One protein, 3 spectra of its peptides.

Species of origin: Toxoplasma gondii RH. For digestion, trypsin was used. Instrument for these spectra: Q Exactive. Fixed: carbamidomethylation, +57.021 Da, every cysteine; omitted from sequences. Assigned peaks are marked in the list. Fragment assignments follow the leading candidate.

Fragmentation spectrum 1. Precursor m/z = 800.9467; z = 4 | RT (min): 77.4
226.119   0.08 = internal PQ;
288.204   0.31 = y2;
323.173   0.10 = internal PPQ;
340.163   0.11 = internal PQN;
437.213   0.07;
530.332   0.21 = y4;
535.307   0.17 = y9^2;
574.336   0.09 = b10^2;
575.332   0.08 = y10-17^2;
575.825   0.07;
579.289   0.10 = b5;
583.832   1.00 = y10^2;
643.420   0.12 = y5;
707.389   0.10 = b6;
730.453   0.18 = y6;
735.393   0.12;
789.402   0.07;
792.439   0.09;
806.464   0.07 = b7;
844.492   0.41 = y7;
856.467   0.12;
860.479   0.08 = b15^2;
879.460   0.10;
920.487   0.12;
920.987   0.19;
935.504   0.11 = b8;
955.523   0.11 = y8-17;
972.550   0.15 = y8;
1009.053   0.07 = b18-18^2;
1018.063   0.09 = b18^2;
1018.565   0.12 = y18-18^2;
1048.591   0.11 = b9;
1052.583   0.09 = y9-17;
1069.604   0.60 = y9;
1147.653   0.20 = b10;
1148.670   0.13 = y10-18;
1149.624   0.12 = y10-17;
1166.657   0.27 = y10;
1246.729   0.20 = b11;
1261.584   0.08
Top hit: IAQEHKVELVVSKEELTTPPQNSILELR
Certainty: secure, 99%

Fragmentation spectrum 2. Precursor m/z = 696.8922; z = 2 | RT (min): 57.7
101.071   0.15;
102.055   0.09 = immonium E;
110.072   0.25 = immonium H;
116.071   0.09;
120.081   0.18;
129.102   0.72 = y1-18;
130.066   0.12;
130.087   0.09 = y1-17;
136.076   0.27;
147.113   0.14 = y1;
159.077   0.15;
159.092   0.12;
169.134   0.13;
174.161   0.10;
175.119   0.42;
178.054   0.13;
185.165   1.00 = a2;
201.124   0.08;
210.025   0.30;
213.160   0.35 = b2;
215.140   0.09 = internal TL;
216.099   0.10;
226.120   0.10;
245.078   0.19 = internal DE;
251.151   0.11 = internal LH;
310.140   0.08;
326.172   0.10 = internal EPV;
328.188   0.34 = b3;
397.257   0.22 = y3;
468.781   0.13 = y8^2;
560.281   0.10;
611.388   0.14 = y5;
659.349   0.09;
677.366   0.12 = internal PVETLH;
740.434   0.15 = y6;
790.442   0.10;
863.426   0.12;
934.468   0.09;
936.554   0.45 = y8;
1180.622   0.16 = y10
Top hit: LVDEPVETLHLK
Certainty: secure, 99%

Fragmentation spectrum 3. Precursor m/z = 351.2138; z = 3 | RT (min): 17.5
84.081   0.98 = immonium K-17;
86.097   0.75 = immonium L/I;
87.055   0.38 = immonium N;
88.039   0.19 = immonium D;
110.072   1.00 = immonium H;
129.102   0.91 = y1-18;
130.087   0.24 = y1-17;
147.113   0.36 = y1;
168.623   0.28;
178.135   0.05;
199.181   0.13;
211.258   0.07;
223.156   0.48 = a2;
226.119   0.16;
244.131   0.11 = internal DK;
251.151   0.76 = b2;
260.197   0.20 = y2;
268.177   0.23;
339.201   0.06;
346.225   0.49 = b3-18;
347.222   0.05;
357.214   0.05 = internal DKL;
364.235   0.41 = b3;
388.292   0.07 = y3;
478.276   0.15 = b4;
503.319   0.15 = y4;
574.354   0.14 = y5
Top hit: HLINADKLK
Certainty: secure, 99%

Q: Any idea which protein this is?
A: D-3-phosphoglycerate dehydrogenase (BN1205_091750, B9PNE7).

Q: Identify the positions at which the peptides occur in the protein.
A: HLINADKLK (223-231), LVDEPVETLHLK (357-368), IAQEHKVELVVSKEELTTPPQNSILELR (406-433).

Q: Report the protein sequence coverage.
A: covered=49; length=604 residues; coverage=8%